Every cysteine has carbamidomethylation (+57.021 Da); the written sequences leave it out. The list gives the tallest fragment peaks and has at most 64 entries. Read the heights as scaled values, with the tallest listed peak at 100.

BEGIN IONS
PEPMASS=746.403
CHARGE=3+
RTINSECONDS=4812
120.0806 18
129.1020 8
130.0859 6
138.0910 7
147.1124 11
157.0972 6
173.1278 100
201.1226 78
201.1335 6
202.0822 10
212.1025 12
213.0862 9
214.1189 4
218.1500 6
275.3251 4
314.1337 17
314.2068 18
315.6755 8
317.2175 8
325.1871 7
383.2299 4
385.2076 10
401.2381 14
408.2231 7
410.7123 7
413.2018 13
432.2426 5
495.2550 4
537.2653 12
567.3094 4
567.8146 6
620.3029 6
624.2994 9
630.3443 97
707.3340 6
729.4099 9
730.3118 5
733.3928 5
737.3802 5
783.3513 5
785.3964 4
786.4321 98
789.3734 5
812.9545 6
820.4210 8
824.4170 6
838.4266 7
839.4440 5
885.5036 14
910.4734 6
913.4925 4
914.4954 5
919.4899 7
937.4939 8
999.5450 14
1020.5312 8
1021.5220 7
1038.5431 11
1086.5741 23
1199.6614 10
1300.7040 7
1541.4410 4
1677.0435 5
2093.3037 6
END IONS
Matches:
- TVISPDPNLTISNVGVPTDVAK: 0.99
Explained intensity: 81%
Bond coverage: 17 of 21
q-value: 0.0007
Source protein: Multifunctional fusion protein (rpoA, A0A060HJ87)
Protein positions: 380-401
Organism: Nitrososphaera viennensis
Measured neutral mass: 2236.187 Da
Assignments:
y1-H2O	129.1020
y1-NH3	130.0859
y1	147.1124
int(VG)	157.0972
a2	173.1278
b2	201.1226
int(SN)	202.0822
int(PN)	212.1025
int(PD)	213.0862
int(NV)	214.1189
y2	218.1500
int(PTD)	314.1337
b3	314.2068
y6++	315.6755
y3	317.2175
int(PNL)	325.1871
b4-H2O	383.2299
y8-NH3++	385.2076
b4	401.2381
int(ISPD)	413.2018
y4	432.2426
int(PDPNL)	537.2653
y6	630.3443
y7	729.4099
y8	786.4321
y16++	812.9545
b8	824.4170
y9	885.5036
y18-NH3++	910.4734
b9-H2O	919.4899
b9	937.4939
y10	999.5450
b10-H2O	1020.5312
b10-NH3	1021.5220
b10	1038.5431
y11	1086.5741
y12	1199.6614
y13	1300.7040

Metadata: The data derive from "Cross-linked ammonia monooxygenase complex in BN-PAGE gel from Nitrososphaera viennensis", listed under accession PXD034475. Species sampled: Nitrososphaera viennensis EN76. The sample: strain: EN76; material: membrane protein complex (ammonia monooxygenase band); treatment: DSSO cross-linking; medium: freshwater medium with ammonium chloride and pyruvate, continuous culture; extract: DDM membrane extract, BN-PAGE band 7. Proteolysis: trypsin. The measurements used Q Exactive HF as the mass spectrometer and HCD for fragmentation.